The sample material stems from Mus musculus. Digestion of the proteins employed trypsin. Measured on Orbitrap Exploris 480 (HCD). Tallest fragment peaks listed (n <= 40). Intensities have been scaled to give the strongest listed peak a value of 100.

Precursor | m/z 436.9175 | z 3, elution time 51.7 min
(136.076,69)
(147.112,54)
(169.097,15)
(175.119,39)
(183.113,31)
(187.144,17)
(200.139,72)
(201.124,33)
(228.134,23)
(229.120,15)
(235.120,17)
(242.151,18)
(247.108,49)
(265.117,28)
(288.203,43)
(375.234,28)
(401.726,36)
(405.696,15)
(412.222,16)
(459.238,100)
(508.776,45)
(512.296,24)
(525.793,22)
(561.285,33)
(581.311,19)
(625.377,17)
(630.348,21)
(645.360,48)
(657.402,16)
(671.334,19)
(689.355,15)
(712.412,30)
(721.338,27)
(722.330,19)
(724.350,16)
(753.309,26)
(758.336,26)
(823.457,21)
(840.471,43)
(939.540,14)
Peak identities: 175.119 -> y1+ | 288.203 -> y2+ | 375.234 -> y3+ | 512.296 -> y4+ | 625.377 -> y5+ | 712.412 -> y6+ | 840.471 -> y7+ | 939.540 -> y8+ | 242.151 -> b2+ | 412.222 -> y7-NH3++ | 525.793 -> y9-NH3++
Best candidate: LQQVQSLHSLR - 99%
Mods: none | Backbone bonds with an ion: 9 of 10 | Taxon: Mus musculus | Order not fixed by the main ion series: L1-Q2